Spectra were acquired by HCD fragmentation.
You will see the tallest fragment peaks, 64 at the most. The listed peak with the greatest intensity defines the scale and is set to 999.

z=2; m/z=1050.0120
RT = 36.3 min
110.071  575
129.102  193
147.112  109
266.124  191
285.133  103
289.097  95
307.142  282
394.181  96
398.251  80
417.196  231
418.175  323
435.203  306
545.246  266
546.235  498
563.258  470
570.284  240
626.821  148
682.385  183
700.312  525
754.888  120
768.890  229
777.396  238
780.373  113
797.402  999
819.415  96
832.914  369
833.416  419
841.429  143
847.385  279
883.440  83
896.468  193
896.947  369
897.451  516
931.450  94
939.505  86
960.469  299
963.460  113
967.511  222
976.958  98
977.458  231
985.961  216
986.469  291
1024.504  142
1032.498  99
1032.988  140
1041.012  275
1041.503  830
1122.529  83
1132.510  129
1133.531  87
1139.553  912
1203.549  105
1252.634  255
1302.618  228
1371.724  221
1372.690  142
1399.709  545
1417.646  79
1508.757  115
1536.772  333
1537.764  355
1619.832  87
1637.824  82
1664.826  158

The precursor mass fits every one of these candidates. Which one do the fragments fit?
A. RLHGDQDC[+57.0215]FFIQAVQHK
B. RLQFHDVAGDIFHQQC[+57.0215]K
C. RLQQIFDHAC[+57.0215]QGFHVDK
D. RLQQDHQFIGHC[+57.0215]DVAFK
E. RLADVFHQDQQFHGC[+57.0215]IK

B

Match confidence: confident
Assignments: 110.071 -> Imm-H, 129.102 -> y1-H2O, 147.112 -> y1, 266.124 -> internal-HQ, 285.133 -> internal-FH, 289.097 -> internal-QC[+57.0215], 307.142 -> y2, 394.181 -> internal-HQQ, 398.251 -> b3, 418.175 -> y3-NH3, 435.203 -> y3, 545.246 -> y4-H2O, 546.235 -> y4-NH3, 563.258 -> y4, 570.284 -> b10++, 626.821 -> b11++, 682.385 -> b5, 700.312 -> y5, 768.890 -> b13++, 780.373 -> b6-NH3, 797.402 -> b6, 832.914 -> b14++, 833.416 -> b14++ iso1, 847.385 -> y6, 896.468 -> b7, 896.947 -> b15++, 897.451 -> b15++ iso1, 939.505 -> a8, 960.469 -> y7, 963.460 -> y16-NH3++, 967.511 -> b8, 976.958 -> b16++, 1041.012 -> precursor-H2O++, 1041.503 -> precursor-NH3++, 1122.529 -> b10-NH3, 1132.510 -> y9, 1139.553 -> b10, 1203.549 -> y10, 1252.634 -> b11, 1302.618 -> y11, 1399.709 -> b12, 1417.646 -> y12, 1536.772 -> b13, 1537.764 -> b13 iso1, 1664.826 -> b14